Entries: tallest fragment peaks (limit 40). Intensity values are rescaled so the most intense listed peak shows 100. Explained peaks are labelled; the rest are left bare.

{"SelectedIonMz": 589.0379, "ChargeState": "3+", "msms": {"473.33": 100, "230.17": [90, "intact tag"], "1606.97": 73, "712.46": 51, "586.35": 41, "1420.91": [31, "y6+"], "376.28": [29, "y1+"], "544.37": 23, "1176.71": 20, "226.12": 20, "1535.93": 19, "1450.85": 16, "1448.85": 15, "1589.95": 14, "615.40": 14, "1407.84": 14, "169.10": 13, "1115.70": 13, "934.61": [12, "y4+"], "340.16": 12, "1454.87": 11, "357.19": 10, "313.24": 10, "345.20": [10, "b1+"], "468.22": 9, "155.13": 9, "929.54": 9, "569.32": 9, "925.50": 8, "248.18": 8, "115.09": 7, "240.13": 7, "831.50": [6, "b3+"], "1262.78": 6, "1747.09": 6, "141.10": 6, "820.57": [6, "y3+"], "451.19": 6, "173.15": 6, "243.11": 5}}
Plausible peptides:
#1 [TMT6plex]-DK[TMT6plex]ENSK[TMT6plex]K[TMT6plex] (strong, 90%)
Modified residues: a TMT 6/10/11-plex tag on the N-terminus, a TMT 6/10/11-plex tag on K2, a TMT 6/10/11-plex tag on K6 and a TMT 6/10/11-plex tag on K7
Theoretical neutral mass: 1764.0917 Da
Mass error: +0.1 ppm
Intensity explained: 24%
Backbone bonds with an ion: 4 of 6
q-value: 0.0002
Precursor neutral mass: 1764.092 Da
Stretches of unproven order: K2-E3, S5-K6

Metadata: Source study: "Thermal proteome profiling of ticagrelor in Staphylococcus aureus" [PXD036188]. Sample: Staphylococcus aureus. Two-dimensional thermal proteome profiling (temperature and ticagrelor concentration) was used to find proteins whose stability or abundance changes when Staphylococcus aureus lysate or live cells are exposed to the antiplatelet drug ticagrelor. This was part of a study of drug combinations in Gram-positive bacteria, where ticagrelor synergised with cationic antibiotics. Protein cleavage by trypsin. For these measurements the instrument was Q Exactive.